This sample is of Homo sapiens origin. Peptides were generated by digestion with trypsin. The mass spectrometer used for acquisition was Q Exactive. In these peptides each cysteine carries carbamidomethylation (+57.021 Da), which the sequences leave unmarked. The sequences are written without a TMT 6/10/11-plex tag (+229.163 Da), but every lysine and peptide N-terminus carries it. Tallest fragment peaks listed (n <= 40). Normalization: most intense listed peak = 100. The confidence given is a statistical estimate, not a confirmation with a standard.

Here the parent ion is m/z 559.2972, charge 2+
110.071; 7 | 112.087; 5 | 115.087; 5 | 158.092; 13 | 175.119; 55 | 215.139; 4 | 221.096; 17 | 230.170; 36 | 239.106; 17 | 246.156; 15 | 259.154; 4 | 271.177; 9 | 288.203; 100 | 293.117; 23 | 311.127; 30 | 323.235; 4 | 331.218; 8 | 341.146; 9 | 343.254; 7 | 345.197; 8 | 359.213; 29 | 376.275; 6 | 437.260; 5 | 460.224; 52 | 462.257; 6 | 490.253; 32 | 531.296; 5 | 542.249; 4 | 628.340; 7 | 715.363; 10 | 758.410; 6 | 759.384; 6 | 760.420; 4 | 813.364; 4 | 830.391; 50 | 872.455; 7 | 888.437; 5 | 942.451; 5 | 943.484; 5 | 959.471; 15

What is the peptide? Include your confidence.
EMPQDLR
Confidence in the match: 0.99

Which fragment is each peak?
y1 175.119; y2 288.203; y5 628.340; y6 759.384; b1 359.213; b2 490.253; b4 715.363; b5 830.391; b6 943.484; y1-NH3 158.092; y2-NH3 271.177; b5-NH3 813.364; a1 331.218; a2 462.257; int. PQD 341.146; immonium R-NH3 112.087; whole tag 230.170

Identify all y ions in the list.
y1, y2, y5 and y6.

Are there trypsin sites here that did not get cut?
No.

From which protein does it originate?
Small glutamine-rich tetratricopeptide repeat-containing protein alpha (SGTA, O43765), residues 70 to 76.

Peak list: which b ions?
b1, b2, b4, b5 and b6.